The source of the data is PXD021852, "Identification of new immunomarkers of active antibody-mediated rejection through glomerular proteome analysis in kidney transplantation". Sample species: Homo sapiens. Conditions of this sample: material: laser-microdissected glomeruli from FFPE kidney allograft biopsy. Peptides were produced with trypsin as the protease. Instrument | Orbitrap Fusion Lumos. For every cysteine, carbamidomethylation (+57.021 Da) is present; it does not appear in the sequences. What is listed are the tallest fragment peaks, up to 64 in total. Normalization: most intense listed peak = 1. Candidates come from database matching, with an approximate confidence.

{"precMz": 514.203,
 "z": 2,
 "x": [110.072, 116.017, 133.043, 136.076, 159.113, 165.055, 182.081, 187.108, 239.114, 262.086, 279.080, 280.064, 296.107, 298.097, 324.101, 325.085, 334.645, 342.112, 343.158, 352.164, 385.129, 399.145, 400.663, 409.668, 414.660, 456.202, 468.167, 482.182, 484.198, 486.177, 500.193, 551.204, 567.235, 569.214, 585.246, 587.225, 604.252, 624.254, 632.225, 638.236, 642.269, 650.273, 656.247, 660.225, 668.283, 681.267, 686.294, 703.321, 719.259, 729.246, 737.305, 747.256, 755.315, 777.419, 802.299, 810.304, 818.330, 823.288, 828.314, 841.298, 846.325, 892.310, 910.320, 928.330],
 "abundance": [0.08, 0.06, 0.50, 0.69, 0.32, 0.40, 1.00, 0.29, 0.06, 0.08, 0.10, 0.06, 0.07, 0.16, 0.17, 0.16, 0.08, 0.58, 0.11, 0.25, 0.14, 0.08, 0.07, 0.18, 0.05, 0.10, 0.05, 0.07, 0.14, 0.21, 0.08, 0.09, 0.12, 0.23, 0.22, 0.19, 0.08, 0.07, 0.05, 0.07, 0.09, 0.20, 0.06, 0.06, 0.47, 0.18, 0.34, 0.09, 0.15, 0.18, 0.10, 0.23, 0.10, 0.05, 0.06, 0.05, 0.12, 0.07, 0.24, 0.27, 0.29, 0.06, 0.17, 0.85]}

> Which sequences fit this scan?
VSCHTTCY (high)

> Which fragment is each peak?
[(110.072, "imm. H"), (133.043, "imm. C(cam)"), (136.076, "imm. Y"), (159.113, "a2"), (182.081, "y1"), (187.108, "b2"), (239.114, "HT internal"), (262.086, "TC internal"), (298.097, "CH internal"), (324.101, "y2-H2O"), (334.645, "b6-H2O²⁺"), (342.112, "y2"), (385.129, "SCH internal"), (399.145, "CHT internal"), (414.660, "b7-H2O²⁺"), (456.202, "a4"), (484.198, "b4"), (486.177, "SCHT internal"), (500.193, "CHTT internal"), (567.235, "b5-H2O"), (585.246, "b5"), (668.283, "b6-H2O"), (681.267, "y5"), (686.294, "b6"), (818.330, "a7"), (823.288, "y6-H2O"), (828.314, "b7-H2O"), (841.298, "y6"), (846.325, "b7"), (910.320, "y7-H2O"), (928.330, "y7")]

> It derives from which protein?
Keratin-associated protein 4-5 (KRTAP4-5, Q9BYR2), residues 154 to 161 (not unique: other genes encoding it, 6).

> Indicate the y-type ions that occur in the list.
y1, y2, y5, y6 and y7.